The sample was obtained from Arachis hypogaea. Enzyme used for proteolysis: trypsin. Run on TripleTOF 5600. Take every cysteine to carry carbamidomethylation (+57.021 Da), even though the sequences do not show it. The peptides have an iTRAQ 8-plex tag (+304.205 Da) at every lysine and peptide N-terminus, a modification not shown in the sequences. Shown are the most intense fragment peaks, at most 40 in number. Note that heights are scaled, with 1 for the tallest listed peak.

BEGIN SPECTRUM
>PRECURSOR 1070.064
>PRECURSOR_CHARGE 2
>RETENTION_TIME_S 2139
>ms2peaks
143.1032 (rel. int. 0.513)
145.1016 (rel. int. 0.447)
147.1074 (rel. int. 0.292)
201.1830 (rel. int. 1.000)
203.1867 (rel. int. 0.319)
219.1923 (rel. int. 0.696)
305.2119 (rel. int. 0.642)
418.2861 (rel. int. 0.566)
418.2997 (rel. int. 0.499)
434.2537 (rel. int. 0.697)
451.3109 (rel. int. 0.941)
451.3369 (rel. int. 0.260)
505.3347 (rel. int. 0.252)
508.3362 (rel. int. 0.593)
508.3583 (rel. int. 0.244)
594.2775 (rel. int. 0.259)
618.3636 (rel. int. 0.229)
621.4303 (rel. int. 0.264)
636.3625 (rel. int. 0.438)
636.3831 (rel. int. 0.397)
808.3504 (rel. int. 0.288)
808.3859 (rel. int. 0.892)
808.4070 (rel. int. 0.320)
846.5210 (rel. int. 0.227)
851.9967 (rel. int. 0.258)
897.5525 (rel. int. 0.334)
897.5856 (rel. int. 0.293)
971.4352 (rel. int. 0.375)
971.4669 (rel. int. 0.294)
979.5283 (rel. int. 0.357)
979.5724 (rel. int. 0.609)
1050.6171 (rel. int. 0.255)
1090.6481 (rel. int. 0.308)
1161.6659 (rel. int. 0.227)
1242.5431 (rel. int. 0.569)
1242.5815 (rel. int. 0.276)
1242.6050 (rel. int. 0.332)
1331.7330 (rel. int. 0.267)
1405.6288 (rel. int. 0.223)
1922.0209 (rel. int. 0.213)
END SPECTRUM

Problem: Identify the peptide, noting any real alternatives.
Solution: ECVDYVGN(+0.98)YLLGK
Confidence in the match: 0.98
Other possibilities: nothing close

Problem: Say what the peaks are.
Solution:
tag ion: 305.2119
b_1: 434.2537
y_1: 451.3109
y_2: 508.3362
b_2: 594.2775
y_3: 621.4303
b_4: 808.3859
y_5: 897.5856
b_5: 971.4352
b_8: 1242.5431
y_9: 1331.7330
b_9: 1405.6288

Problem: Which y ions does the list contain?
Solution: y1, y2, y3, y5 and y9.

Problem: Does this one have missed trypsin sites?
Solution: Zero.

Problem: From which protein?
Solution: Stem 28 kDa glycoprotein (Ahy_B09g095017, A0A444XCQ6), residues 76 to 88; it is shared, with other genes numbering 1.